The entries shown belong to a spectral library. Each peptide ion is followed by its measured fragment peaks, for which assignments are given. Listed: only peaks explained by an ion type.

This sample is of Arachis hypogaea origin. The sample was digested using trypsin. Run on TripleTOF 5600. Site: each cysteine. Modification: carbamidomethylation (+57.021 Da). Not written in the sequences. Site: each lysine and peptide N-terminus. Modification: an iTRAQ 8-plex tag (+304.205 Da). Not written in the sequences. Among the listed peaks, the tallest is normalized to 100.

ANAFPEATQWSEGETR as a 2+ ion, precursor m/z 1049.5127
175.12 2 y1
276.16 3 y2
376.24 7 b1
490.29 6 b2
533.33 2 a3
561.33 2 b3
678.32 2 y6
680.41 2 a4
708.40 8 b4
864.38 1 y7
1041.02 3 parent-NH3++
1093.51 1 y9
1164.52 2 y10
1390.63 5 y12
2098.02 100 parent
Certainty: high

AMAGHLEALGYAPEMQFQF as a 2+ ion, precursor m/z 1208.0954
277.12 21 y2-NH3
358.14 38 int(PEM)
376.25 42 b1
507.30 21 b2
578.33 27 b3
628.33 35 b10++
745.38 25 b12++
772.40 29 b5
858.43 36 b14++
885.49 36 b6
926.41 100 y7
997.44 29 y8
1014.52 37 b7
1061.51 22 b17++
1085.56 72 b8
1198.66 27 b9
1217.54 19 y10
1418.75 38 b11
1489.77 94 b12
1974.94 44 b16
2250.13 41 b18
Certainty: high

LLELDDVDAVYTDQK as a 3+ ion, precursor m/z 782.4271
136.07 54 imm(Y)
305.21 27 intact tag
330.13 13 int(DDV)
344.15 16 int(LDD)
418.29 100 b1
445.15 11 int(DDVD)
451.31 66 y1
531.37 29 b2
562.34 28 y2-NH3
579.37 24 y2
660.43 38 b3
694.41 23 y3
773.50 20 b4
795.44 21 y4
958.49 19 y5
1003.56 75 b6
1217.68 23 b8
1288.68 14 b9
Certainty: high

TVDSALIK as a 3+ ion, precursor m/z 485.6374
406.26 21 b1
451.31 100 y1
477.34 5 a2
505.33 10 b2
564.40 27 y2
620.36 33 b3
677.48 6 y3
689.38 20 b4-H2O
707.38 18 b4
778.42 22 b5
891.49 10 b6
Certainty: fairly high